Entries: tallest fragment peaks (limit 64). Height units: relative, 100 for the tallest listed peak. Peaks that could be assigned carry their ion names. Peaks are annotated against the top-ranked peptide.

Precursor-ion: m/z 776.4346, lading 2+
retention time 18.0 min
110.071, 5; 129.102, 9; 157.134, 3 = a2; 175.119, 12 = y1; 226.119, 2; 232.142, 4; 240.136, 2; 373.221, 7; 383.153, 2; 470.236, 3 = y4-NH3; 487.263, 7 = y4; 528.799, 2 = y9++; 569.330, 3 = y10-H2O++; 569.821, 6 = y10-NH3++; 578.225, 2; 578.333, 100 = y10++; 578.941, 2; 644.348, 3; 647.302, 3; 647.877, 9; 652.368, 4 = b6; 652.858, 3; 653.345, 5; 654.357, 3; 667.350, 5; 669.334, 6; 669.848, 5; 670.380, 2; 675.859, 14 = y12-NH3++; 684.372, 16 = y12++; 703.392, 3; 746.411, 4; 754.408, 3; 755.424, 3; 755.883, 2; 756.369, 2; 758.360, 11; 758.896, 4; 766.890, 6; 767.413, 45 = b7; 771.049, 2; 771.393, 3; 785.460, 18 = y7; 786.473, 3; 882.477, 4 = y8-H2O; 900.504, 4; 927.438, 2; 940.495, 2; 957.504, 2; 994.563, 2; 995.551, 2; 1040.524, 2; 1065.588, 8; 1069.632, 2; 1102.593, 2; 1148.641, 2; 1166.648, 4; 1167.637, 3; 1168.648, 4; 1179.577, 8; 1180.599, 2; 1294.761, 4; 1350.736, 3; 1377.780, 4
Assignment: ALPDVRDGLKPSQR
Match confidence: confident
Could also be: none
PTMs: none
Cleavages seen: 7 of 13
From protein: DNA topoisomerase (ATP-hydrolyzing) (Amuc_1286, B2URM6)
Position in protein: 31-44
Neutral mass: 1550.855 Da
Order not shown by the fragments: A1-L2, P3-D4, G8-K10, P11-Q13

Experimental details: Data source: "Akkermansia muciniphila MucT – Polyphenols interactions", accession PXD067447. The sample material stems from Akkermansia muciniphila ATCC BAA-835. Sample details: strain: MucT (ATCC BAA-835); material: cells; medium: basal medium; treatment: vehicle control; time: 21 h. The protein sample was treated with trypsin for digestion. Acquired on Orbitrap Exploris 480 with HCD.